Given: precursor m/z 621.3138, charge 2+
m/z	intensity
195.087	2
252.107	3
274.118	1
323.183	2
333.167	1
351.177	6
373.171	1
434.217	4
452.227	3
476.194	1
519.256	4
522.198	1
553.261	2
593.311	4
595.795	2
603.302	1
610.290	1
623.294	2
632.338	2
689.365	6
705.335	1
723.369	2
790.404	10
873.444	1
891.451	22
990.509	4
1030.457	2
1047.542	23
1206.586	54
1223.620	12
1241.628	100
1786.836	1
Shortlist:
1. GHGVTTGISAADR	confident, 99%
Elemental formula: C50H84N18O19
Calculated mass: 1240.6160 Da
Precursor error: -2.4 ppm
Explained intensity: 70%
Backbone bonds with an ion: 7 of 12
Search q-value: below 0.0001
Protein match: 3,4-dihydroxy-2-butanone 4-phosphate synthase (ribB, A0A1M5Q283)
Taxon: Flavobacterium johnsoniae
Neutral mass: 1240.613 Da
Peak identities: b2 195.087 | b3 252.107 | a4 323.183 | b4-H2O 333.167 | b4 351.177 | b5-H2O 434.217 | b5 452.227 | y5 519.256 | b7 610.290 | y6 632.338 | y7 689.365 | b8 723.369 | y8 790.404 | y9-H2O 873.444 | y9 891.451 | y10 990.509 | y11 1047.542 | precursor 1241.628

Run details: Sample origin: Flavobacterium johnsoniae. Proteins were subjected to digestion with trypsin. Spectrometer: timsTOF Pro.